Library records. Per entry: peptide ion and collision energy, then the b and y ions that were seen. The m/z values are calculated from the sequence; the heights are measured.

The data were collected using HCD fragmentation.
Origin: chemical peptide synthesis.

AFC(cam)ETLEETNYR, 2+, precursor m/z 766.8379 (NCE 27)
175.119: 900 = y1
219.113: 2500 = b2
338.182: 1100 = y2
379.143: 3899 = b3
452.225: 1600 = y3
508.186: 1000 = b4
553.273: 3501 = y4
609.234: 1100 = b5
657.785: 2900 = y10(2+)
682.315: 5400 = y5
722.318: 800 = b6
731.319: 300 = y11(2+)
811.358: 10000 = y6
851.360: 300 = b7
924.442: 6099 = y7
980.403: 200 = b8
1025.490: 7598 = y8
1154.532: 5098 = y9
1314.563: 3000 = y10

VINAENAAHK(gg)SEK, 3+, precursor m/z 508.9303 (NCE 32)
147.113: 2300 = y1
213.160: 1899 = b2
303.166: 600 = y4(2+)
363.187: 800 = y3
499.754: 1300 = y8(2+)
564.276: 1000 = y9(2+)
599.794: 3301 = y10(2+)
605.325: 1700 = y4
656.816: 10000 = y11(2+)
713.358: 2300 = y12(2+)
742.384: 1899 = y5
813.421: 1500 = y6
884.458: 1500 = y7
998.501: 1899 = y8
1127.544: 1300 = y9

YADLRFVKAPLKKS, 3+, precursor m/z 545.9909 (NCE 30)
106.050: 984 = y1
234.145: 4753 = y2
235.108: 4099 = b2
286.692: 4753 = y5(2+)
310.164: 164 = b5(2+)
322.211: 3279 = y6(2+)
350.135: 1803 = b3
362.240: 1476 = y3
383.698: 492 = b6(2+)
386.258: 1147 = y7(2+)
433.232: 328 = b7(2+)
475.324: 656 = y4
497.279: 984 = b8(2+)
532.798: 8687 = b9(2+)
572.377: 7705 = y5
581.324: 656 = b10(2+)
587.377: 328 = y10(2+)
619.320: 656 = b5
637.866: 984 = b11(2+)
643.414: 3115 = y6
643.919: 4263 = y11(2+)
701.432: 7705 = y12(2+)
701.914: 10000 = b12(2+)
736.951: 6558 = y13(2+)
765.961: 656 = b13(2+)
766.388: 820 = b6
771.509: 1311 = y7
865.457: 2952 = b7
993.552: 1476 = b8
1064.589: 1476 = b9

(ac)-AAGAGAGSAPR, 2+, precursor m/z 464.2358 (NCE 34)
175.119: 900 = y1
185.092: 3899 = b2
242.114: 9399 = b3
244.135: 100 = y5(2+)
272.172: 1200 = y2
279.653: 100 = y6(2+)
308.164: 100 = y7(2+)
313.151: 2600 = b4
343.209: 800 = y3
343.683: 200 = y8(2+)
370.172: 2200 = b5
430.241: 1200 = y4
441.209: 300 = b6
487.262: 6602 = y5
558.299: 2300 = y6
615.321: 10000 = y7
686.358: 1899 = y8
743.379: 2200 = y9
814.417: 300 = y10

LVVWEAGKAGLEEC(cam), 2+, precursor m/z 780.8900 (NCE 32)
179.048: 3899 = y1
213.160: 10000 = b2
308.091: 900 = y2
312.228: 2200 = b3
437.134: 300 = y3
498.307: 1600 = b4
550.218: 100 = y4
607.239: 200 = y5
627.350: 1700 = b5
678.276: 700 = y6
698.387: 300 = b6
755.409: 100 = b7
806.371: 700 = y7
863.393: 2800 = y8
934.430: 4099 = y9
954.541: 300 = b9
1011.562: 200 = b10
1063.472: 2800 = y10
1249.552: 2700 = y11
1253.689: 100 = b12
1348.620: 1100 = y12

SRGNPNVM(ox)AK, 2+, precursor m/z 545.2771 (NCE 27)
147.113: 6401 = y1
218.150: 7700 = y2
244.140: 1500 = b2
313.654: 1100 = b6(2+)
363.188: 4900 = b7(2+)
365.185: 4399 = y3
415.205: 4399 = b4
436.706: 6099 = b8(2+)
464.254: 2000 = y4
472.224: 2500 = b9(2+)
512.258: 1700 = b5
626.300: 4500 = b6
675.349: 4099 = y6
725.369: 10000 = b7
846.414: 3301 = y8
872.404: 9502 = b8
943.441: 7500 = b9

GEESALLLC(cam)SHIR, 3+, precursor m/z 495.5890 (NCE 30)
175.119: 1400 = y1
187.071: 6802 = b2
288.203: 1100 = y2
316.114: 700 = b3
336.666: 1400 = y5(2+)
393.208: 3401 = y6(2+)
403.146: 200 = b4
425.262: 900 = y3
449.750: 4199 = y7(2+)
506.292: 3201 = y8(2+)
512.294: 3401 = y4
541.811: 1700 = y9(2+)
585.327: 2400 = y10(2+)
649.848: 1700 = y11(2+)
672.325: 9399 = y5
785.409: 10000 = y6
898.493: 5601 = y7
1011.577: 1100 = y8
1082.614: 300 = y9

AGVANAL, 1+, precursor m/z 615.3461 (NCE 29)
203.139: 833 = y2
228.134: 3472 = b3
299.171: 3889 = b4
317.182: 4443 = y3
388.219: 2778 = y4
413.214: 5557 = b5
484.251: 10000 = b6
487.287: 695 = y5
544.309: 139 = y6

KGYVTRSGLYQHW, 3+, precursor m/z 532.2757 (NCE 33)
186.124: 600 = b2
205.097: 3101 = y1
342.156: 7700 = y2
349.187: 400 = b3
353.206: 200 = b6(2+)
425.233: 200 = b8(2+)
448.255: 200 = b4
481.775: 1000 = b9(2+)
523.762: 300 = y8(2+)
549.303: 1100 = b5
563.306: 2700 = b10(2+)
574.286: 1000 = y9(2+)
623.820: 1700 = y10(2+)
627.336: 4199 = b11(2+)
633.278: 600 = y4
695.865: 1700 = b12(2+)
705.352: 2700 = y11(2+)
733.862: 10000 = y12(2+)
803.383: 200 = y6
849.458: 100 = b8
890.416: 300 = y7
962.542: 300 = b9
1147.564: 200 = y9
1253.664: 600 = b11

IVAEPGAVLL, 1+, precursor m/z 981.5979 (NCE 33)
213.160: 2500 = b2
245.186: 521 = y2
284.197: 2291 = b3
413.239: 1146 = b4
567.314: 729 = b6
569.366: 10000 = y6
638.351: 3020 = b7
698.408: 208 = y7
737.419: 2188 = b8
850.503: 417 = b9

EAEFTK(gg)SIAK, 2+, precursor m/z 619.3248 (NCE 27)
147.113: 7798 = y1
201.087: 2500 = b2
218.150: 3000 = y2
330.130: 2300 = b3
331.234: 1000 = y3
418.266: 4399 = y4
454.764: 2900 = y7(2+)
519.285: 900 = y8(2+)
554.803: 800 = y9(2+)
660.404: 4900 = y5
761.452: 10000 = y6
908.520: 9199 = y7
1037.563: 3301 = y8
1108.600: 600 = y9

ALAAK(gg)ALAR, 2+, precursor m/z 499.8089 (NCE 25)
175.119: 900 = y1
185.128: 4299 = b2
246.156: 1801 = y2
256.166: 2800 = b3
327.203: 700 = b4
336.711: 800 = y5(2+)
359.240: 1000 = y3
372.230: 2100 = y6(2+)
407.748: 9800 = y7(2+)
430.277: 3101 = y4
464.290: 1801 = y8(2+)
569.341: 1400 = b5
640.378: 500 = b6
672.415: 3201 = y5
743.452: 5098 = y6
753.462: 900 = b7
814.489: 10000 = y7
824.499: 600 = b8